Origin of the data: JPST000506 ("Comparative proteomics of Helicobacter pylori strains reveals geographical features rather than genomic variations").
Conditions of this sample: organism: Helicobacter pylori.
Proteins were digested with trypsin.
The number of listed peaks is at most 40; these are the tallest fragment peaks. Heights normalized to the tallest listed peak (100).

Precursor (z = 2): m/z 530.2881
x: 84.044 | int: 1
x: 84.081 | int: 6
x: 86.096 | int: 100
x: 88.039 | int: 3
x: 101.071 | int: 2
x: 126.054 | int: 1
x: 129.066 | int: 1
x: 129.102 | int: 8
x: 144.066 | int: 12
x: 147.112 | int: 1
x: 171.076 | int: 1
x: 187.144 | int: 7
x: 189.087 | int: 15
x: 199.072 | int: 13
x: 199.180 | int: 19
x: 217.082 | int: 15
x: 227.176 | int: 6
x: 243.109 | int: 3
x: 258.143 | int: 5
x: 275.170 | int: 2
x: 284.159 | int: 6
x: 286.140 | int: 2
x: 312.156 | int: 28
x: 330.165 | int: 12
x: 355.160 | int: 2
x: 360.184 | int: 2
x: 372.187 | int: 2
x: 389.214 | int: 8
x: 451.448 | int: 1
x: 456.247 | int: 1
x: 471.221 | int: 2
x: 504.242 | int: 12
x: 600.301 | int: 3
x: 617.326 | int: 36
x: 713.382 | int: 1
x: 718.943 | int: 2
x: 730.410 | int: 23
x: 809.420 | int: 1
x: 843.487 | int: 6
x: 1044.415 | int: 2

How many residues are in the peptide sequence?
The peptide has 9 residues.

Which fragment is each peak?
[(84.044, "imm Q-NH3"), (84.081, "imm K-NH3"), (86.096, "imm L/I"), (88.039, "a1"), (101.071, "imm Q"), (129.102, "y1-H2O"), (147.112, "y1"), (189.087, "a2"), (199.072, "b2-H2O"), (199.180, "internal LI-CO"), (217.082, "b2"), (227.176, "internal LI"), (243.109, "internal NQ"), (258.143, "y2-NH3"), (275.170, "y2"), (312.156, "b3-H2O"), (330.165, "b3"), (372.187, "y3-NH3"), (389.214, "y3"), (456.247, "internal ILDN"), (471.221, "internal LDNQ"), (504.242, "y4"), (600.301, "y5-NH3"), (617.326, "y5"), (713.382, "y6-NH3"), (730.410, "y6"), (843.487, "y7")]

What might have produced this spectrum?
DTLILDNQK
Assignment confidence: near certain
Also possible: none

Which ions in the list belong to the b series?
b2 and b3.

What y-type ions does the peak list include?
y1, y2, y3, y4, y5, y6 and y7.

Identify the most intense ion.
For m/z 86.096, the assignment is imm L/I: the immonium ion of leucine or isoleucine.